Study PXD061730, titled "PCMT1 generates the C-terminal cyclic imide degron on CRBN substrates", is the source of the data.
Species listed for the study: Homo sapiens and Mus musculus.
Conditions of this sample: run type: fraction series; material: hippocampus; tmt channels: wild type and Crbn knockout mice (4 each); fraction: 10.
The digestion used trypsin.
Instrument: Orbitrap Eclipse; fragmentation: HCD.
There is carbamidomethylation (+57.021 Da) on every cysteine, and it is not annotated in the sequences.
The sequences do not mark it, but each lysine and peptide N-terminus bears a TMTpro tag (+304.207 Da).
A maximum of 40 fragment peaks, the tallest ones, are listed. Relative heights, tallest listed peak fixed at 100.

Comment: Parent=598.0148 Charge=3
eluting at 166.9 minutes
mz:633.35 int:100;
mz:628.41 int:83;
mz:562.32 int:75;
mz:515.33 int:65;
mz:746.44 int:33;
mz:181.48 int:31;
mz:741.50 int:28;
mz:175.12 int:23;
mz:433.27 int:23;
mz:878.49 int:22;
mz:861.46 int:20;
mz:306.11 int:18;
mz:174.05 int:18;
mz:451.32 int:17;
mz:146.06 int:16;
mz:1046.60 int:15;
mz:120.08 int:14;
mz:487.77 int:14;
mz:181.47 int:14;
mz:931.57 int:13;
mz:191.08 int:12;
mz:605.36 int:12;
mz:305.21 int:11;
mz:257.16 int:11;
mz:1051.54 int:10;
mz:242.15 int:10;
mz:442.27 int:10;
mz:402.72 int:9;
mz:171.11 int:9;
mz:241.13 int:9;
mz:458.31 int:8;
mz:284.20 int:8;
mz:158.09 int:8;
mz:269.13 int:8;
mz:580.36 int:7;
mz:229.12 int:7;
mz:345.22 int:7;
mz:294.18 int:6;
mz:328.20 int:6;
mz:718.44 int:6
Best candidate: QEAIDW[+3.9949]LLGLAVR, fairly high, 90%
Theoretical neutral mass: 1791.0215 Da | Error: +0.6 ppm | Measured neutral mass: 1791.023 Da | Order not fixed by the main ion series: A11-V12
Peaks accounted for: 633.35 [b3], 628.41 [y6], 562.32 [b2], 515.33 [y5], 746.44 [b4], 741.50 [y7], 175.12 [y1], 433.27 [b1], 861.46 [b5], 306.11 [int DW[+3.9949]], 1046.60 [y9], 931.57 [y8], 605.36 [a3], 305.21 [tag ion], 257.16 [y2-NH3], 1051.54 [b6], 242.15 [int GLA], 171.11 [int LG], 458.31 [y4], 284.20 [int LLG], 158.09 [y1-NH3], 229.12 [int ID], 345.22 [y3], 328.20 [y3-NH3], 718.44 [a4]